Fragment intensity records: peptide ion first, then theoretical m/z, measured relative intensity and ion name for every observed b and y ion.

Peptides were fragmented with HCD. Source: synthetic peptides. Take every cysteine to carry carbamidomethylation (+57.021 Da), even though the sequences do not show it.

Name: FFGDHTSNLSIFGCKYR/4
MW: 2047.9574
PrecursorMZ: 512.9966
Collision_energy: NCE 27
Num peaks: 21
175.119 2 y1
295.144 9 b2
302.629 1 b5(2+)
338.182 1 y2
342.168 3 y5(2+)
353.153 1 b6(2+)
415.703 11 y6(2+)
472.245 3 y7(2+)
515.761 11 y8(2+)
528.265 9 y13(3+)
566.607 3 y14(3+)
572.303 3 y9(2+)
585.614 100 y15(3+)
626.308 2 y4
634.637 71 y16(3+)
672.840 7 y11(2+)
683.329 10 y5
723.364 9 y12(2+)
830.398 11 y6
943.482 4 y7
1030.514 2 y8

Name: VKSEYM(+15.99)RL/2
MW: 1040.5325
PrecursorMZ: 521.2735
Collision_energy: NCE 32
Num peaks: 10
228.171 20 b2
288.203 2 y2
315.203 3 b3
435.238 2 y3
455.726 2 b7(2+)
471.739 44 y7(2+)
598.302 12 y4
727.344 11 y5
814.376 100 y6
942.471 5 y7

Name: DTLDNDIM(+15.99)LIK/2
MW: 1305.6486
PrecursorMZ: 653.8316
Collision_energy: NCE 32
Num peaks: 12
147.113 48 y1
217.082 61 b2
260.197 23 y2
373.281 23 y3
445.193 6 b4
520.316 29 y4
545.794 6 y9(2+)
633.400 23 y5
748.427 19 y6
862.470 48 y7
977.497 100 y8
1090.581 26 y9

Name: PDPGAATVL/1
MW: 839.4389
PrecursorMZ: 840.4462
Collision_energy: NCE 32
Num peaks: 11
213.087 36 b2
231.170 5 y2
310.140 5 b3
367.161 26 b4
403.255 2 y4
438.198 57 b5
509.235 76 b6
610.283 50 b7
628.366 100 y7
709.352 22 b8
743.393 1 y8

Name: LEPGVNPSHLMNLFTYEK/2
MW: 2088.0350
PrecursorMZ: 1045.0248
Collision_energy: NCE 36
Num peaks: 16
147.113 92 y1
243.134 57 b2
276.155 84 y2
439.219 96 y3
540.266 100 y4
687.335 63 y5
740.369 33 y12(2+)
800.419 31 y6
907.451 18 b16(2+)
914.462 33 y7
923.961 18 y16(2+)
1045.502 61 y8
1158.586 43 y9
1295.645 39 y10
1382.677 20 y11
1479.730 63 y12

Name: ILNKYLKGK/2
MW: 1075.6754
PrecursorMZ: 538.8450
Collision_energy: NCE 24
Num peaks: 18
147.113 9 y1
204.134 31 y2
227.175 38 b2
332.229 10 y3
341.218 13 b3
425.761 64 y7(2+)
445.313 13 y4
465.792 4 b8(2+)
469.313 10 b4
482.303 55 y8(2+)
608.377 38 y5
632.377 10 b5
736.472 23 y6
745.461 18 b6
850.515 100 y7
873.556 19 b7
930.577 7 b8
963.599 12 y8

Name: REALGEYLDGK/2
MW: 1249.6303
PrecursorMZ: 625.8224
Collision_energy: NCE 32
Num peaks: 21
147.113 19 y1
204.134 100 y2
286.151 3 b2
319.161 45 y3
328.672 1 b6(2+)
357.188 4 b3
410.203 2 b7(2+)
432.245 12 y4
470.272 8 b4
527.294 6 b5
595.309 11 y5
656.336 58 b6
724.351 1 y6
781.373 4 y7
819.400 44 b7
894.457 1 y8
932.484 27 b8
965.494 2 y9
1047.510 80 b9
1094.536 2 y10
1104.532 16 b10